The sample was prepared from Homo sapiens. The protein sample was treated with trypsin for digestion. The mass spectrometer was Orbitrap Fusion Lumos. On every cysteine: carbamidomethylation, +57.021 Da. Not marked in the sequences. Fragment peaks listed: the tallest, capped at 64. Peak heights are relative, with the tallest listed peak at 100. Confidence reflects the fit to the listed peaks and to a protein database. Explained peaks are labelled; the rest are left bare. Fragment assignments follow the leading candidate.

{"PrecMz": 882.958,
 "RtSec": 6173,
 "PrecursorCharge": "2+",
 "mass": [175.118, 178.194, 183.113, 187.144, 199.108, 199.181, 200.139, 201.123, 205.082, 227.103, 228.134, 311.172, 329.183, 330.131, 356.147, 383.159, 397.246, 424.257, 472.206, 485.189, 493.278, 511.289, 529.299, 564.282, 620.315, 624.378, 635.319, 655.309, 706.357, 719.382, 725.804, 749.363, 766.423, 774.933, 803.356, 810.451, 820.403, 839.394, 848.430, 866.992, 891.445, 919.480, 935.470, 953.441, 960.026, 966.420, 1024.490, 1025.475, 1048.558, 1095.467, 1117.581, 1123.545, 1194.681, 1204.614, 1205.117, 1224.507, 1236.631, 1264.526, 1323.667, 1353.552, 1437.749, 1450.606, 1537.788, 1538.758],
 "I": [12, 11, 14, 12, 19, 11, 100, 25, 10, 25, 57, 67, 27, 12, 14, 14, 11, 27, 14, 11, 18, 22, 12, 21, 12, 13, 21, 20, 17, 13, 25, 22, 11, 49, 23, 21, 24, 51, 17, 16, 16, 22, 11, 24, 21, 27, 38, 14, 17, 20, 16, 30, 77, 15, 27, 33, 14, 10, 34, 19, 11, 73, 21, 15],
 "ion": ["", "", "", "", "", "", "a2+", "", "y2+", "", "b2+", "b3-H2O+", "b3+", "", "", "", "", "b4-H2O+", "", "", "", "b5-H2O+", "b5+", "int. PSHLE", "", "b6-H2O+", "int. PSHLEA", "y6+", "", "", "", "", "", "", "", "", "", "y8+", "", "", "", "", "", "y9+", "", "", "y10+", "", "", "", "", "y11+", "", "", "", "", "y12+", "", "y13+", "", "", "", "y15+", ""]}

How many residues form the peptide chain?
17 residues long.

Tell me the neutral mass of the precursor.
Subtract 1.00728 from the m/z and multiply the result by 2: 1763.901 Da.

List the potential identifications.
#1 NITLSLVANPSHLEAAD - very high